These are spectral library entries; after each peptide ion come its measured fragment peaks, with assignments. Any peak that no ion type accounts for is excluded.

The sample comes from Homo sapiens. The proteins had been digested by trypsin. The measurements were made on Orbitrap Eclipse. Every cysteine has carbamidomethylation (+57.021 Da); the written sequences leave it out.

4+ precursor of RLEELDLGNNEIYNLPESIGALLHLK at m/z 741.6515
mz = 227.102 | height = 78 | ann = int(PE); mz = 278.113 | height = 291 | ann = int(YN); mz = 391.197 | height = 255 | ann = int(IYN);
mz = 528.278 | height = 168 | ann = b4; mz = 577.793 | height = 179 | ann = b10^2; mz = 589.350 | height = 481 | ann = y11^2;
mz = 633.802 | height = 132 | ann = b11-17^2; mz = 641.362 | height = 185 | ann = b5; mz = 642.315 | height = 559 | ann = b11^2;
mz = 645.892 | height = 152 | ann = y12^2; mz = 690.345 | height = 73 | ann = b12-17^2; mz = 698.857 | height = 85 | ann = b12^2;
mz = 702.914 | height = 215 | ann = y13^2; mz = 737.398 | height = 151 | ann = prec-17^4; mz = 737.646 | height = 275 | ann = prec-17^4 M+1;
mz = 737.896 | height = 198 | ann = prec-17^4 M+2; mz = 751.482 | height = 411 | ann = y7; mz = 756.388 | height = 1000 | ann = b6;
mz = 784.445 | height = 894 | ann = y14^2; mz = 840.987 | height = 558 | ann = y15^2; mz = 864.566 | height = 83 | ann = y8;
mz = 869.473 | height = 414 | ann = b7; mz = 905.508 | height = 122 | ann = y16^2; mz = 906.010 | height = 206 | ann = y16^2 M+1;
mz = 926.494 | height = 367 | ann = b8; mz = 951.599 | height = 131 | ann = y9; mz = 962.530 | height = 104 | ann = y17^2;
mz = 963.031 | height = 138 | ann = y17^2 M+1; mz = 1039.548 | height = 95 | ann = y19-17^2; mz = 1040.538 | height = 312 | ann = b9;
mz = 1177.693 | height = 971 | ann = y11; mz = 1266.595 | height = 124 | ann = b11-17; mz = 1283.622 | height = 240 | ann = b11
Chance of being right: 99%

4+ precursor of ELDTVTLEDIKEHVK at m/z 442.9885
mz = 173.128 | height = 58 | ann = int(TV-28); mz = 189.087 | height = 101 | ann = int(DT-28); mz = 199.071 | height = 58 | ann = int(DT-18);
mz = 201.123 | height = 49 | ann = int(TV); mz = 215.139 | height = 262 | ann = a2; mz = 217.082 | height = 141 | ann = int(DT);
mz = 225.123 | height = 126 | ann = b2-18; mz = 243.134 | height = 94 | ann = b2; mz = 246.181 | height = 58 | ann = y2;
mz = 340.150 | height = 167 | ann = b3-18; mz = 358.161 | height = 103 | ann = b3; mz = 377.234 | height = 203 | ann = y6^2;
mz = 383.240 | height = 73 | ann = y3; mz = 434.748 | height = 80 | ann = y7^2; mz = 441.198 | height = 355 | ann = b4-18;
mz = 459.208 | height = 286 | ann = b4; mz = 490.264 | height = 165 | ann = y8-18^2; mz = 494.272 | height = 52 | ann = y4-18;
mz = 499.269 | height = 328 | ann = y8^2; mz = 512.282 | height = 126 | ann = y4; mz = 555.811 | height = 506 | ann = y9^2;
mz = 606.335 | height = 1000 | ann = y10^2; mz = 640.377 | height = 190 | ann = y5; mz = 655.869 | height = 60 | ann = y11^2;
mz = 753.461 | height = 91 | ann = y6; mz = 868.487 | height = 153 | ann = y7; mz = 997.529 | height = 238 | ann = y8
Chance of being right: 99%

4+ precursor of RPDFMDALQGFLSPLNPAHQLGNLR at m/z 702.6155
mz = 369.188 | height = 83 | ann = b3; mz = 412.219 | height = 122 | ann = int(SPLN); mz = 417.184 | height = 184 | ann = b7^2;
mz = 443.917 | height = 110 | ann = y12^3; mz = 473.726 | height = 157 | ann = b8^2; mz = 503.284 | height = 124 | ann = y9^2;
mz = 537.756 | height = 101 | ann = b9^2; mz = 538.256 | height = 102 | ann = b9^2 M+1; mz = 560.302 | height = 96 | ann = y10^2;
mz = 566.266 | height = 322 | ann = b10^2; mz = 639.800 | height = 162 | ann = b11^2; mz = 665.373 | height = 1000 | ann = y12^2;
mz = 696.342 | height = 114 | ann = b12^2; mz = 698.363 | height = 102 | ann = prec-17^4; mz = 700.409 | height = 82 | ann = y6;
mz = 708.889 | height = 789 | ann = y13^2; mz = 709.390 | height = 799 | ann = y13^2 M+1; mz = 762.324 | height = 270 | ann = b6;
mz = 765.431 | height = 623 | ann = y14^2; mz = 833.360 | height = 714 | ann = b7; mz = 837.469 | height = 79 | ann = y7;
mz = 838.966 | height = 222 | ann = y15^2; mz = 867.476 | height = 718 | ann = y16^2; mz = 922.996 | height = 122 | ann = y17-17^2;
mz = 931.507 | height = 81 | ann = y17^2; mz = 932.007 | height = 114 | ann = y17^2 M+1; mz = 946.444 | height = 396 | ann = b8;
mz = 1005.557 | height = 403 | ann = y9; mz = 1074.501 | height = 129 | ann = b9; mz = 1131.524 | height = 281 | ann = b10;
mz = 1278.592 | height = 97 | ann = b11; mz = 1329.739 | height = 75 | ann = y12; mz = 1330.743 | height = 99 | ann = y12 M+1
Chance of being right: 99%